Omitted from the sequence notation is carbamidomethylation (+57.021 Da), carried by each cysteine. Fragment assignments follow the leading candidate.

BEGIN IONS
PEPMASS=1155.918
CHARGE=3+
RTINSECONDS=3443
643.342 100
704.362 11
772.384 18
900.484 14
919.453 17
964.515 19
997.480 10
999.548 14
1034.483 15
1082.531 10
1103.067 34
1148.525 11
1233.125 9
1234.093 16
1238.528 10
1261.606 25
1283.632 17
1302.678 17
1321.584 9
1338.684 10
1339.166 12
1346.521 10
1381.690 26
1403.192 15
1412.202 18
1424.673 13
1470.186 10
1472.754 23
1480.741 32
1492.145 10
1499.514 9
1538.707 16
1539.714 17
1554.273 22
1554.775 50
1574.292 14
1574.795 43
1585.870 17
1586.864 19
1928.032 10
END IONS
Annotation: 643.342 y6, 772.384 y7, 919.453 y8, 1034.483 y9, 1148.525 y10, 1261.606 y11, 1424.673 y12, 1538.707 y13, 997.480 y17(2+), 1082.531 y19(2+), 1234.093 y22(2+), 1283.632 y23(2+), 1381.690 y25(2+), 1480.741 y27(2+), 1554.273 y28(2+), 704.362 b7, 900.484 b9, 999.548 b10, 1302.678 b13, 1585.870 b16, 1928.032 b19, 1539.714 y13+i, 1554.775 y28(2+)+i, 1586.864 b16+i
Candidate: GTSIFPTPVVGM[Oxidation]VGLIENVNYLNDFEPQVGDK, 99%
Share of listed intensity explained: 67%
Bonds covered: 16 of 31
Source protein: Phosphoribosylformylglycinamidine synthase subunit PurL (purL, P65900)
Location: 542-573
Taxon: Staphylococcus aureus

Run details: Species of origin: Staphylococcus aureus. The sample: strain: USA300 JE2; material: cells; medium: tryptic soy agar with 100 mM MgCl2; time: 24 h growth; extract: streptavidin enrichment of probe-labelled proteins. Protease: trypsin. Acquisition: CID on LTQ Orbitrap.